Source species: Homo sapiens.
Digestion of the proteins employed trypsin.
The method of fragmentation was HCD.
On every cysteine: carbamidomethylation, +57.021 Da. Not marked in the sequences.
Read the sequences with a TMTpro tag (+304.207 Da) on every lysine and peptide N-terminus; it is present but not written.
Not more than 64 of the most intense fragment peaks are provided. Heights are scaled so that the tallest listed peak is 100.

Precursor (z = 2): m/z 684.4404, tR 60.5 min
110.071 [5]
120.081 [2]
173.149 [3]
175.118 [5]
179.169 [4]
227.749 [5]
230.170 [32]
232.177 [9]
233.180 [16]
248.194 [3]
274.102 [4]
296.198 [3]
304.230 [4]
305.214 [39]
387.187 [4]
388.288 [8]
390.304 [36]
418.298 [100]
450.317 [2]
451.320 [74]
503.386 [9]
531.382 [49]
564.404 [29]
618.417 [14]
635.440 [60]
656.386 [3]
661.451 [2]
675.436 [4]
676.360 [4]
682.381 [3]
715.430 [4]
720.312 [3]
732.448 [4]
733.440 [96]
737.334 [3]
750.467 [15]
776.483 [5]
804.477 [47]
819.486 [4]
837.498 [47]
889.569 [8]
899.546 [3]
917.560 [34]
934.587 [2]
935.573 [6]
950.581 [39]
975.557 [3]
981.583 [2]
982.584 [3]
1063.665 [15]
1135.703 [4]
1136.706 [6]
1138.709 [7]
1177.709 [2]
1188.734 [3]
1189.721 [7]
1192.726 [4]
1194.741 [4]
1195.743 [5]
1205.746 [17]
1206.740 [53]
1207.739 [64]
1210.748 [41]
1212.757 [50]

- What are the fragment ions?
  * 451.32 = y1
* 564.40 = y2
* 635.44 = y3
* 750.47 = y4
* 837.50 = y5
* 950.58 = y6
* 418.30 = b1
* 531.38 = b2
* 618.42 = b3
* 733.44 = b4
* 804.48 = b5
* 917.56 = b6
* 819.49 = y5-H2O
* 715.43 = b4-H2O
* 899.55 = b6-H2O
* 390.30 = a1
* 503.39 = a2
* 776.48 = a5
* 889.57 = a6
* 675.44 = precursor-H2O^2
* 274.10 = internal SDA
* 387.19 = internal ISDA
* 305.21 = whole tag

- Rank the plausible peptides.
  {"LISDALK": "high, 98%"}

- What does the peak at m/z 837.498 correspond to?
  m/z 837.498 = y5; the last 5 residues (SDALK), charge 1+.

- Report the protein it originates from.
  rRNA methyltransferase 3, mitochondrial (MRM3, Q9HC36), residues 130 to 136.

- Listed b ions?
  b1, b2, b3, b4, b5 and b6.

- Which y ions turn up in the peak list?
  y1, y2, y3, y4, y5 and y6.